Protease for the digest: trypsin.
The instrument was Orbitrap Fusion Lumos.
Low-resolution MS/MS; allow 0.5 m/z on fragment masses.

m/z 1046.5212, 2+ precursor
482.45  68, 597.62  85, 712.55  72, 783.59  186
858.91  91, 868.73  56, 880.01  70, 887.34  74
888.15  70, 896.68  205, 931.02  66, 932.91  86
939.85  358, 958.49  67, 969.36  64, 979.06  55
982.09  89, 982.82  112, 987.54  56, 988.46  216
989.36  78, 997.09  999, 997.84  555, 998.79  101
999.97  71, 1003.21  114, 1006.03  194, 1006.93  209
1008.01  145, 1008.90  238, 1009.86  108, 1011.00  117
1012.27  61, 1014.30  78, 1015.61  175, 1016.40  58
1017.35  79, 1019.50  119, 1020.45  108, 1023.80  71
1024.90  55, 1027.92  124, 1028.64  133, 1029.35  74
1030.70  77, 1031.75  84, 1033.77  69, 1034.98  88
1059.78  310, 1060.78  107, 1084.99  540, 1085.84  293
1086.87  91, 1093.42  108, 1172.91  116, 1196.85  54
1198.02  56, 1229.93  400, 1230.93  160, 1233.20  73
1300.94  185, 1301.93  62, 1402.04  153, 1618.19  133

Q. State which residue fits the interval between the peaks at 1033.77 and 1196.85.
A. That is a gap of 163.08, so it matches tyrosine (Y) (residue mass 163.06).

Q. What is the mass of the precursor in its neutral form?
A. 2091.028 Da = 2 × (m/z − 1.00728).

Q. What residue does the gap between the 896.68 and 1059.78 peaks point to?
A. The residue mass of tyrosine (Y) is 163.06, which matches the gap of 163.10.

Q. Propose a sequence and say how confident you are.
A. VEFVSETAGLYLADDGHLR, confident

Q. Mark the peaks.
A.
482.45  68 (y4), 597.62  85 (y5), 712.55  72 (y6), 783.59  186 (y7)
858.91  91 (?), 868.73  56 (?), 880.01  70 (?), 887.34  74 (?)
888.15  70 (?), 896.68  205 (y8), 931.02  66 (?), 932.91  86 (y17^2)
939.85  358 (?), 958.49  67 (?), 969.36  64 (?), 979.06  55 (?)
982.09  89 (?), 982.82  112 (?), 987.54  56 (?), 988.46  216 (y18-H2O^2)
989.36  78 (?), 997.09  999 (y18^2), 997.84  555 (?), 998.79  101 (?)
999.97  71 (?), 1003.21  114 (?), 1006.03  194 (?), 1006.93  209 (?)
1008.01  145 (?), 1008.90  238 (?), 1009.86  108 (?), 1011.00  117 (?)
1012.27  61 (?), 1014.30  78 (?), 1015.61  175 (?), 1016.40  58 (?)
1017.35  79 (?), 1019.50  119 (?), 1020.45  108 (?), 1023.80  71 (?)
1024.90  55 (?), 1027.92  124 (?), 1028.64  133 (?), 1029.35  74 (?)
1030.70  77 (?), 1031.75  84 (?), 1033.77  69 (b10), 1034.98  88 (?)
1059.78  310 (y9), 1060.78  107 (y9 13C), 1084.99  540 (?), 1085.84  293 (?)
1086.87  91 (?), 1093.42  108 (?), 1172.91  116 (y10), 1196.85  54 (b11)
1198.02  56 (?), 1229.93  400 (y11), 1230.93  160 (y11 13C), 1233.20  73 (?)
1300.94  185 (y12), 1301.93  62 (y12 13C), 1402.04  153 (y13), 1618.19  133 (y15)

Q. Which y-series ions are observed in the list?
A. y4, y5, y6, y7, y8, y9, y10, y11, y12, y13, y15, y17 and y18.

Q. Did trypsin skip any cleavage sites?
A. None present.